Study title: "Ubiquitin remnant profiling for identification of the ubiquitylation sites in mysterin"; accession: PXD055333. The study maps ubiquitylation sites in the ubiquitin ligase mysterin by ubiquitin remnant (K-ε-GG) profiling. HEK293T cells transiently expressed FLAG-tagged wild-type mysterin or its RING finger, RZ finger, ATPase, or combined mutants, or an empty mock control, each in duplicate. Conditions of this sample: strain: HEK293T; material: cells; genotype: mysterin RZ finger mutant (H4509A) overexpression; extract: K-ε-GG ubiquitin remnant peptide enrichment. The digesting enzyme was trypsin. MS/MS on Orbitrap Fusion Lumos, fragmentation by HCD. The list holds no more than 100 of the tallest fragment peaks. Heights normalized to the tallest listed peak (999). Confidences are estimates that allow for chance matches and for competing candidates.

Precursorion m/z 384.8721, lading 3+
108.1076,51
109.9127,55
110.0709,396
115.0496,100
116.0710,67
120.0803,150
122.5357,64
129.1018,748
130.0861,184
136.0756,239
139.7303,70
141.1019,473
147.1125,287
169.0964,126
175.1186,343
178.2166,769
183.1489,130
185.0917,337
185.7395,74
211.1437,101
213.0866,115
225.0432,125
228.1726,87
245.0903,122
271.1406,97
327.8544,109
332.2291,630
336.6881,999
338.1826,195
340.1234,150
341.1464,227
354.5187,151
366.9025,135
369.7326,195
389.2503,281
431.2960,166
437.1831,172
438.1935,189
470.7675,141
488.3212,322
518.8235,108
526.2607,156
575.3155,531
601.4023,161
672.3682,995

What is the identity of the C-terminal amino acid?
K = lysine.

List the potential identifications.
DPDSHIVK[GG]K
Match probability: 0.99

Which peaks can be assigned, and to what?
110.0709 Imm-H | 129.1018 y1-18 | 130.0861 y1-17 | 147.1125 y1 | 185.0917 a2 | 213.0866 b2 | 338.1826 int SHI | 340.1234 int DSH | 369.7326 y5^2+ | 389.2503 y2 | 470.7675 y7^2+ | 488.3212 y3 | 601.4023 y4

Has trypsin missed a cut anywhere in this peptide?
The peptide contains none.